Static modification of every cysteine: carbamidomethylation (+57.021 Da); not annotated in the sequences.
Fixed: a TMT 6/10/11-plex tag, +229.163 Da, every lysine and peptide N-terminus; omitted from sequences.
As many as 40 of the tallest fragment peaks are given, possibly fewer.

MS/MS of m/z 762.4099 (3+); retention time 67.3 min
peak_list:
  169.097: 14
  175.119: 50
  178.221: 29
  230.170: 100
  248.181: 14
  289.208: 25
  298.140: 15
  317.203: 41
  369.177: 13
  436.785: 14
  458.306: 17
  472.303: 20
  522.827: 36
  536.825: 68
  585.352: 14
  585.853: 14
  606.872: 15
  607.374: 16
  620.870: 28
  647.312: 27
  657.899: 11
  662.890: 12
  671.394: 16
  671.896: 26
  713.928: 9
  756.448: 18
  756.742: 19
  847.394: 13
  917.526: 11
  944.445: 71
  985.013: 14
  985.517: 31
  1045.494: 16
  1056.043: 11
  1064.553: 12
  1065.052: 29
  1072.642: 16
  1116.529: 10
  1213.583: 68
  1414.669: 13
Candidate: SPTKAEPATPAEAAQSDR (99%)
Mods: only the fixed ones
Calculated monoisotopic mass: 2284.2065 Da
Precursor error: +0.6 ppm
Bond coverage: 10 of 17
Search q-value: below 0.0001
Protein: Myb-binding protein 1A (Mybbp1a, Q7TPV4)
Protein positions: 6-23
Explained peaks:
m/z 230.170: cleaved tag
m/z 944.445: y9
m/z 536.825: b6++
m/z 1213.583: y12
m/z 175.119: y1
m/z 317.203: b1
m/z 985.517: y17++ isotope
m/z 620.870: b8++
m/z 647.312: y6
m/z 671.896: b9++ isotope
m/z 289.208: a1
m/z 472.303: b5++
m/z 756.742: p-NH3+++
m/z 756.448: PTKAE internal
m/z 671.394: b9++
m/z 1072.642: b6
m/z 1045.494: y10
m/z 298.140: AEP internal
m/z 585.853: b7++ isotope
m/z 585.352: b7++
m/z 985.013: y17++
m/z 436.785: b4++
m/z 169.097: PA internal
m/z 369.177: AEPA internal
m/z 847.394: y8
m/z 1116.529: y11

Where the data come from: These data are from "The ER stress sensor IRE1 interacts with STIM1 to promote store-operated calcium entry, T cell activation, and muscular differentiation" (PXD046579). The sample was prepared from Mus musculus. Recorded for this sample: strain: mouse embryonic fibroblasts; material: cells; medium: 25 mM glucose medium; extract: Fe-NTA phosphopeptide enrichment; mixed genotypes: IRE1 knockout and IRE1 knockout with IRE1-HA re-expression. The digestion used trypsin. Instrument and fragmentation method: Orbitrap Fusion Lumos, HCD.